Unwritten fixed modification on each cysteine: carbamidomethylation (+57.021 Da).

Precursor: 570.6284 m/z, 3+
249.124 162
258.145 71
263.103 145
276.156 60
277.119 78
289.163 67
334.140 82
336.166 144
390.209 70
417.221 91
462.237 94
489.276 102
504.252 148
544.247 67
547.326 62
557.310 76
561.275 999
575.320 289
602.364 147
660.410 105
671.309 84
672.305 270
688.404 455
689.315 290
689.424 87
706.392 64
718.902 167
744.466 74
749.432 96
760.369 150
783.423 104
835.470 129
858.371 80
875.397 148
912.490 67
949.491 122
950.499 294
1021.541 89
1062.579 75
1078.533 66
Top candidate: KGFELLFDAQGSQNR
Est. probability: 99%
PTMs: none
Formula: C75H116N22O24
Error: +5.9 ppm
Matched intensity: 71%
Backbone bonds with an ion: 10 of 14
Protein: Apolipophorin isoform X1 (LOC113521068, A0A6J1X726)
Location: 1013-1027
Organism: Galleria mellonella
Measured neutral mass: 1708.863 Da
Order not fixed by the main ion series: K1-E4, N14-R15
Fragment ions:
249.124 → internal-FE-CO
263.103 → internal-FD
277.119 → internal-FE
289.163 → y2
334.140 → internal-GFE
336.166 → y6-H2O 2+
417.221 → y3
462.237 → b4
504.252 → y4
544.247 → y5-NH3
547.326 → a5
557.310 → b5-H2O
561.275 → y5
575.320 → b5
660.410 → a6
672.305 → y6-NH3
688.404 → b6
760.369 → y7
835.470 → b7
858.371 → y8-NH3
875.397 → y8
950.499 → b8
1021.541 → b9

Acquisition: Sample origin: Galleria mellonella. The sample: material: saliva; time: larva; medium: beeswax. The proteins were cleaved with trypsin. Spectra were acquired on Q Exactive HF.